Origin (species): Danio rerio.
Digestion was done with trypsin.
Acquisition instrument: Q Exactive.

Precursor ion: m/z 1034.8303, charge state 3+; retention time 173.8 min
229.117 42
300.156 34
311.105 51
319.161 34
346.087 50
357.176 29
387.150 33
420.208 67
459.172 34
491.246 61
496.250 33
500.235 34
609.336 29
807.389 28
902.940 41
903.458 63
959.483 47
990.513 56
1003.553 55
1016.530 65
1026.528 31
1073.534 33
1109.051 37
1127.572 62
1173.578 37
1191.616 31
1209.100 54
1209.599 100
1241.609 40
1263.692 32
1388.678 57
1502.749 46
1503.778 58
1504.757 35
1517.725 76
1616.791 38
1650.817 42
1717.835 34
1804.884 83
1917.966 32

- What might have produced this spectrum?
  GAIDDDVAEADIISTVEFNHSGELLATGDK
Confidence: almost certain
Runners-up: none

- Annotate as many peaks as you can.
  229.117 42 internal-ID
300.156 34 internal-AID
311.105 51 unknown
319.161 34 y3
346.087 50 internal-DDD
357.176 29 b4
387.150 33 internal-AEAD
420.208 67 y4
459.172 34 internal-IDDD
491.246 61 y5
496.250 33 unknown
500.235 34 unknown
609.336 29 unknown
807.389 28 unknown
902.940 41 y17^2
903.458 63 unknown
959.483 47 y18^2
990.513 56 y10
1003.553 55 unknown
1016.530 65 unknown
1026.528 31 unknown
1073.534 33 y20^2
1109.051 37 y21^2
1127.572 62 y11
1173.578 37 y22^2
1191.616 31 unknown
1209.100 54 y23^2
1209.599 100 y23^2 M+1
1241.609 40 y12
1263.692 32 unknown
1388.678 57 y13
1502.749 46 unknown
1503.778 58 unknown
1504.757 35 unknown
1517.725 76 y14
1616.791 38 y15
1650.817 42 unknown
1717.835 34 y16
1804.884 83 y17
1917.966 32 y18

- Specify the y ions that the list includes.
  y3, y4, y5, y10, y11, y12, y13, y14, y15, y16, y17, y18, y20, y21, y22 and y23.